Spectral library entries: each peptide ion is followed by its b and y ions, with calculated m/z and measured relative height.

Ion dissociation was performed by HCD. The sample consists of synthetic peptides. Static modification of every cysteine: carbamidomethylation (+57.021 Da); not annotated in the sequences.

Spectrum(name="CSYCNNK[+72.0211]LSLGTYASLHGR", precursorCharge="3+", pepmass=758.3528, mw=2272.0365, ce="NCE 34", mz_array=[175.119,185.103,232.140,241.645,285.161,320.680,369.199,402.212,452.735,481.246,482.283,537.788,569.315,581.304,637.846,640.353,685.207,799.250,803.416,904.464,931.963,961.485,1074.569,1161.601,1274.685,1474.801], intensity_array=[0.128,0.023,0.174,0.010,0.029,0.042,0.204,0.053,0.024,0.068,0.112,0.036,0.315,0.035,0.019,0.447,0.053,0.020,0.355,0.202,0.015,1.000,0.300,0.709,0.249,0.024], annotation=["y1","y3^2+","y2","y4^2+","y5^2+","y6^2+","y3","y7^2+","y8^2+","y9^2+","y4","y10^2+","y5","y11^2+","y12^2+","y6","b5","b6","y7","y8","y16^2+","y9","y10","y11","y12","y13"])

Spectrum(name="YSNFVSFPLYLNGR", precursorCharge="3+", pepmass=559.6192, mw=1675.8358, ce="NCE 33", mz_array=[175.119,232.140,346.183,365.146,416.737,459.267,512.214,611.282,622.331,698.314,735.415,832.468,1066.568], intensity_array=[0.166,0.041,0.239,0.090,0.223,0.445,0.105,0.049,1.000,0.045,0.407,0.557,0.062], annotation=["y1","y2","y3","b3","y7^2+","y4","b4","b5","y5","b6","y6","y7","y9"])

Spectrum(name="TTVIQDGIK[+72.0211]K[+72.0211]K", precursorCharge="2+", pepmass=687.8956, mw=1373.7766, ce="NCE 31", mz_array=[147.113,203.103,302.171,347.229,415.255,480.772,547.345,660.429,715.362,717.451,832.477,960.536,1073.620,1172.688], intensity_array=[0.568,0.358,1.000,0.482,0.237,0.214,0.526,0.032,0.011,0.324,0.654,0.597,0.787,0.296], annotation=["y1","b2","b3","y2","b4","y7^2+","y3","y4","b7","y5","y6","y7","y8","y9"])

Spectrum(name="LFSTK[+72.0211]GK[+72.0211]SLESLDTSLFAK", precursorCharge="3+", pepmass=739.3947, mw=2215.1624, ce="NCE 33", mz_array=[147.113,183.113,218.150,261.160,348.192,365.218,449.239,453.750,478.302,497.266,565.334,649.356,666.382,706.377,718.388,781.409,826.425,894.493,906.493,926.483,981.525,993.525,1110.568,1223.652,1310.684], intensity_array=[0.300,0.138,0.298,0.354,0.127,0.354,0.078,0.067,0.177,0.061,0.196,0.154,0.359,0.082,0.079,1.000,0.100,0.307,0.160,0.082,0.840,0.117,0.556,0.174,0.163], annotation=["y1","y3^2+","y2","b2","b3","y3","b4","b7^2+","y4","b8^2+","y5","b5","y6","b6","b12^2+","y7","b14^2+","y8","b7","b16^2+","y9","b8","y10","y11","y12"])

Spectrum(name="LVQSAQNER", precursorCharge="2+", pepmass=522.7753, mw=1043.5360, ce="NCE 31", mz_array=[175.119,213.160,304.162,309.154,341.218,416.699,418.204,466.233,546.263,617.300,704.332,832.391,931.459], intensity_array=[0.533,0.327,0.063,0.035,0.094,0.041,0.168,0.173,0.185,0.269,0.740,1.000,0.059], annotation=["y1","b2","y2","y5^2+","b3","y7^2+","y3","y8^2+","y4","y5","y6","y7","y8"])

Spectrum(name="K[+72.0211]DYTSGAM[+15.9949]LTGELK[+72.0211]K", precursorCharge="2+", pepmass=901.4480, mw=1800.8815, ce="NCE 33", mz_array=[147.113,316.150,347.229,460.313,479.214,528.239,646.377,667.293,747.425,1135.603,1156.519,1222.635], intensity_array=[0.549,1.000,0.374,0.146,0.553,0.200,0.230,0.216,0.227,0.167,0.094,0.138], annotation=["y1","b2","y2","y3","b3","b9^2+","y5","b5","y6","y10","b10","y11"])

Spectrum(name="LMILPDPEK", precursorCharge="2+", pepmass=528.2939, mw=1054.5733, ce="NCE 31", mz_array=[147.113,245.132,276.155,293.148,349.690,358.216,373.208,471.300,471.752,488.235,568.353,585.288,698.372,811.456,942.496], intensity_array=[0.185,1.000,0.072,0.039,0.008,0.254,0.904,0.021,0.013,0.034,0.010,0.958,0.459,0.639,0.087], annotation=["y1","b2","y2","y5^2+","y6^2+","b3","y3","b4","y8^2+","y4","b5","y5","y6","y7","y8"])

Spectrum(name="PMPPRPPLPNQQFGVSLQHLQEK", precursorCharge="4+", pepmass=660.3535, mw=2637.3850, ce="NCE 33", mz_array=[147.113,229.101,276.155,327.682,404.214,491.769,517.298,541.304,569.814,643.349,654.357,707.378,771.754,782.416,804.104,876.955,886.497,982.532,983.549,1030.550,1081.600,1108.600,1138.621,1157.127,1285.690,1413.749], intensity_array=[0.463,0.642,0.141,0.092,0.179,0.230,0.260,0.156,0.158,0.275,0.539,0.125,0.122,0.353,0.597,0.178,0.111,1.000,0.384,0.078,0.182,0.067,0.662,0.177,0.490,0.116], annotation=["y1","b2","y2","y5^2+","y3","y8^2+","y4","y9^2+","y10^2+","y11^2+","y5","y12^2+","y20^3+","y6","y21^3+","y15^2+","b8","y8","b9","y18^2+","y9","y19^2+","y10","y20^2+","y11","y12"])

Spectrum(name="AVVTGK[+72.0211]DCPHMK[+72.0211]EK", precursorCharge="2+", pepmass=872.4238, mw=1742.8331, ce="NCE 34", mz_array=[147.113,171.113,270.181,276.155,371.229,476.271,607.312,687.313,744.371,841.424,1373.619], intensity_array=[0.149,1.000,0.330,0.157,0.132,0.349,0.349,0.130,0.246,0.768,0.205], annotation=["y1","b2","b3","y2","b4","y3","y4","y10^2+","y5","y6","y10"])

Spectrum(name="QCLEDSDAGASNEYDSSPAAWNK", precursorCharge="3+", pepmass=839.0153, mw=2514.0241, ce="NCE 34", mz_array=[147.113,261.156,447.235,518.272,589.309,646.250,686.362,773.394,848.309,860.426,975.453,1138.516,1267.559], intensity_array=[0.902,1.000,0.470,0.451,0.217,0.206,0.988,0.399,0.316,0.518,0.806,0.597,0.239], annotation=["y1","y2","y3","y4","y5","b5","y6","y7","b7","y8","y9","y10","y11"])

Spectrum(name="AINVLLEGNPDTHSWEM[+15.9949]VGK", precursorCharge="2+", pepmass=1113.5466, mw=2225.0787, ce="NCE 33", mz_array=[147.113,185.128,204.134,299.171,303.203,398.240,450.238,511.324,579.281,624.408,651.793,737.325,753.451,765.360,801.846,810.472,852.392,914.930,964.465,989.451,1090.499,1205.526,1302.578,1416.621,1461.733,1473.643,1602.685,1715.769,1776.855,1828.853], intensity_array=[0.022,0.219,0.131,1.000,0.085,0.830,0.085,0.362,0.097,0.104,0.028,0.030,0.053,0.076,0.041,0.036,0.164,0.038,0.024,0.098,0.147,0.043,0.342,0.055,0.024,0.209,0.130,0.134,0.023,0.043], annotation=["y1","b2","y2","b3","y3","b4","y4","b5","y5","b6","y11^2+","y13^2+","b7","y6","y14^2+","b8","y7","y16^2+","y17^2+","y8","y9","y10","y11","y12","b14","y13","y14","y15","b16","y16"])

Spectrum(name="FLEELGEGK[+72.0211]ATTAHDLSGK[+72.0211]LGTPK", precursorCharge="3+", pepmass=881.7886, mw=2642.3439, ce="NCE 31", mz_array=[147.113,173.110,244.166,261.160,345.213,390.202,402.235,515.319,519.245,624.311,632.329,689.350,698.875,715.435,749.399,784.918,859.488,875.415,884.976,913.486,972.572,978.008,1006.518,1063.060,1075.531,1087.599,1192.103,1224.658,1247.615,1295.695,1396.743,1497.791,1568.828], intensity_array=[0.802,0.017,0.854,1.000,0.034,0.248,0.125,0.110,0.069,0.062,0.082,0.011,0.132,0.017,0.096,0.028,0.112,0.049,0.083,0.243,0.248,0.140,0.609,0.406,0.049,0.123,0.176,0.050,0.019,0.014,0.061,0.086,0.097], annotation=["y1","y3^2+","y2","b2","y3","b3","y4","y5","b4","b11^2+","b5","b6","y13^2+","y6","y14^2+","y15^2+","y8","b8","y16^2+","y17^2+","y9","y18^2+","y19^2+","y20^2+","b9","y10","y22^2+","y11","b11","y12","y13","y14","y15"])